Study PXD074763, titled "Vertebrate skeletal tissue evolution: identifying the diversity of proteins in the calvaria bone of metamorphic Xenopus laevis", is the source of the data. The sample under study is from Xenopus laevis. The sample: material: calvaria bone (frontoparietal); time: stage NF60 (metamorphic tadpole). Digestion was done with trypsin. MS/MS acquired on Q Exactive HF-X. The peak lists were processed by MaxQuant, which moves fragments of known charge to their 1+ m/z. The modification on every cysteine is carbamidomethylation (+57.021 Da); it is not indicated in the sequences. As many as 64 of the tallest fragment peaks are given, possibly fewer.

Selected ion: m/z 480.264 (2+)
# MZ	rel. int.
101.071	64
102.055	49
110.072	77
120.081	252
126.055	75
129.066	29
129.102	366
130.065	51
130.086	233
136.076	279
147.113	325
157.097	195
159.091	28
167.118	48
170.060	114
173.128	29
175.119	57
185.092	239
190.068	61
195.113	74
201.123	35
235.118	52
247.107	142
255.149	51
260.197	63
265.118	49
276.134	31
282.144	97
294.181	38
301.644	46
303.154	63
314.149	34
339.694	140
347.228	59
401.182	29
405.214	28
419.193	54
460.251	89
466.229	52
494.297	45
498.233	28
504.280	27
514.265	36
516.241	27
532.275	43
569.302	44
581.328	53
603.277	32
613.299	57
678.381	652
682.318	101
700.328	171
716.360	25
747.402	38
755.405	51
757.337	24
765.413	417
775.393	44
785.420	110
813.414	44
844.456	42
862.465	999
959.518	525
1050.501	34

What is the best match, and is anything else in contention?
PPSPSFSLK, 99%

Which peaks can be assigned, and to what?
120.08 [Imm-F], 129.10 [y1-H2O], 130.09 [y1-NH3], 147.11 [y1], 157.10 [int PS-CO], 167.12 [a2], 173.13 [int SL-CO], 185.09 [int PS], 195.11 [b2], 201.12 [int SL], 260.20 [y2], 282.14 [b3], 339.69 [y6^2+], 347.23 [y3], 419.19 [int SPSF], 466.23 [b5], 494.30 [y4], 516.24 [int PSPSF], 532.28 [int PSFSL], 581.33 [y5], 603.28 [int PSPSFS], 613.30 [b6], 678.38 [y6], 682.32 [b7-H2O], 700.33 [b7], 747.40 [y7-H2O], 765.41 [y7], 785.42 [a8], 813.41 [b8], 844.46 [y8-H2O], 862.47 [y8], 959.52 [precursor]

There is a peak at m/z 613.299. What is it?
Peak at m/z 613.299, assigned b6: the first 6 residues (PPSPSF), charge 1+.

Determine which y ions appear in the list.
y1, y2, y3, y4, y5, y6, y7 and y8.

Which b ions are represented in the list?
b2, b3, b5, b6, b7 and b8.